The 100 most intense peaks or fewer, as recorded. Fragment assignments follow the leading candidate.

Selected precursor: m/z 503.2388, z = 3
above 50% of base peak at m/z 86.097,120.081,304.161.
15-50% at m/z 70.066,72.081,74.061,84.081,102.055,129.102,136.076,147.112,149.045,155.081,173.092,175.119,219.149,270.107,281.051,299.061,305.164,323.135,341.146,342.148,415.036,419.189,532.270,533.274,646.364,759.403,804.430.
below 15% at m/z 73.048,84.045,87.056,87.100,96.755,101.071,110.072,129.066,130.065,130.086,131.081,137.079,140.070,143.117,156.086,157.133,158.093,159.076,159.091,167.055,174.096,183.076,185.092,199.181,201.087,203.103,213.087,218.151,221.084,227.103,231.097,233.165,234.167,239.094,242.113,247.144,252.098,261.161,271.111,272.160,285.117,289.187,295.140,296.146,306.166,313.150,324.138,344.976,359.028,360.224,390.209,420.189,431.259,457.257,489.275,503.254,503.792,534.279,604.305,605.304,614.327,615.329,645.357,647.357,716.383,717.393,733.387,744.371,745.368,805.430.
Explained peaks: [(147.112, "y1 +K"), (74.061, "y1^2+"), (218.151, "y2 +A"), (289.187, "y3 +A"), (360.224, "y4 +A"), (431.259, "y5 +A"), (646.364, "y7 +NT"), (733.387, "y8 +S"), (804.430, "y9 +A"), (231.097, "b2 +ET"), (129.102, "y1-H2O"), (130.086, "y1-NH3"), (272.160, "y3-NH3"), (213.087, "b2-H2O"), (102.055, "a1"), (203.103, "a2"), (84.045, "E-H2O immonium"), (84.081, "K-NH3 immonium"), (87.056, "N immonium"), (159.091, "W immonium"), (805.430, "y9 13C")]
Putative peptide: ETTEWGASNTAAAAK - highly likely, 90%
Modified residues: none
Chemical formula: C63H98N18O25
Theoretical neutral mass: 1506.6951 Da
Cleavages seen: 9 of 14
Measured neutral mass: 1506.695 Da

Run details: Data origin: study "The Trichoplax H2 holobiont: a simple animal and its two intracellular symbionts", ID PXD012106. The sample under study is from Trichoplax sp. H2. Enzyme used for proteolysis: trypsin. The instrument was Q Exactive, and the fragmentation method was HCD.